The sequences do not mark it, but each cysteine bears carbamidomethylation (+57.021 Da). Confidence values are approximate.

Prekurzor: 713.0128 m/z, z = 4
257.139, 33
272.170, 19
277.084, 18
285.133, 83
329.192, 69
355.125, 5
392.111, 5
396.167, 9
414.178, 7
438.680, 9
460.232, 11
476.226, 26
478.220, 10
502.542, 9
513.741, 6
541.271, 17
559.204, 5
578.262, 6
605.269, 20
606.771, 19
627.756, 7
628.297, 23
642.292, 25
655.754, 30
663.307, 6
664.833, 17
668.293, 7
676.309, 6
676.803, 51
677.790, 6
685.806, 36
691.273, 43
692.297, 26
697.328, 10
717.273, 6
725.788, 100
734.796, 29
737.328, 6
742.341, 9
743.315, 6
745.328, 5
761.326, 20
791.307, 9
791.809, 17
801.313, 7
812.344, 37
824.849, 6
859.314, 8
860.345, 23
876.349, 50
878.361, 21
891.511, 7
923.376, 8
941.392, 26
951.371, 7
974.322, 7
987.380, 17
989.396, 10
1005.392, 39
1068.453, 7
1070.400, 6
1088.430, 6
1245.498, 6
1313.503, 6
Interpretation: HFES[+79.9663]TGRASAEGASMM[+15.9949]EDS[+79.9663]SEM[+15.9949]GPR
Assignment confidence: 45%
Alternatives: HFES[+79.9663]TGRASAEGASM[+15.9949]MEDS[+79.9663]SEM[+15.9949]GPR, probability 30%; HFESTGRAS[+79.9663]AEGASM[+15.9949]MEDS[+79.9663]SEM[+15.9949]GPR, probability 20%; HFEST[+79.9663]GRASAEGASM[+15.9949]MEDS[+79.9663]SEM[+15.9949]GPR, probability 5%
Localization is not certain.
Observed mass: 2848.022 Da
Fragment matches, taking the likeliest candidate:
257.139, 33 [a2]
272.170, 19 [y2]
277.084, 18 [internal-M[+15.9949]E]
285.133, 83 [b2]
329.192, 69 [y3]
355.125, 5 [unassigned]
392.111, 5 [internal-M[+15.9949]ED]
396.167, 9 [b3-H2O]
414.178, 7 [b3]
438.680, 9 [y8-H3PO4(2+)]
460.232, 11 [unassigned]
476.226, 26 [y4]
478.220, 10 [b9-H3PO4(2+)]
502.542, 9 [unassigned]
513.741, 6 [b10-H3PO4(2+)]
541.271, 17 [y5-CH4SO]
559.204, 5 [unassigned]
578.262, 6 [b11-H3PO4(2+)]
605.269, 20 [y5]
606.771, 19 [b12-H3PO4(2+)]
627.756, 7 [unassigned]
628.297, 23 [y6-CH4SO]
642.292, 25 [b13-H3PO4(2+)]
655.754, 30 [b12(2+)]
663.307, 6 [unassigned]
664.833, 17 [unassigned]
668.293, 7 [unassigned]
676.309, 6 [unassigned]
676.803, 51 [unassigned]
677.790, 6 [unassigned]
685.806, 36 [b14-H3PO4(2+)]
691.273, 43 [b13(2+)]
692.297, 26 [y6]
697.328, 10 [unassigned]
717.273, 6 [unassigned]
725.788, 100 [b14-H2O(2+)]
734.796, 29 [b14(2+)]
737.328, 6 [unassigned]
742.341, 9 [unassigned]
743.315, 6 [unassigned]
745.328, 5 [unassigned]
761.326, 20 [y7-H3PO4]
791.307, 9 [b15-H2O(2+)]
791.809, 17 [b15-NH3(2+)]
801.313, 7 [unassigned]
812.344, 37 [unassigned]
824.849, 6 [b16-H3PO4(2+)]
859.314, 8 [y7]
860.345, 23 [unassigned]
876.349, 50 [y8-H3PO4]
878.361, 21 [unassigned]
891.511, 7 [unassigned]
923.376, 8 [unassigned]
941.392, 26 [unassigned]
951.371, 7 [unassigned]
974.322, 7 [y8]
987.380, 17 [unassigned]
989.396, 10 [unassigned]
1005.392, 39 [y9-H3PO4]
1068.453, 7 [unassigned]
1070.400, 6 [unassigned]
1088.430, 6 [unassigned]
1245.498, 6 [unassigned]
1313.503, 6 [unassigned]

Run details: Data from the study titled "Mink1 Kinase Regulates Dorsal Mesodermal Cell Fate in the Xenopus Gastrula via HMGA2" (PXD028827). Biological source: Xenopus tropicalis. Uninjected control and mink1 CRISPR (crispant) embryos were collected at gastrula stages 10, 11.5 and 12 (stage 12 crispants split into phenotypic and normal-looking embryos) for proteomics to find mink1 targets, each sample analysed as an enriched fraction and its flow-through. Sample conditions: material: whole embryo lysate, soluble fraction; genotype: mink1 crispant; treatment: Cas9 with mink1 sgRNA injection; time: stage 11.5. Data acquired on LTQ Orbitrap Elite.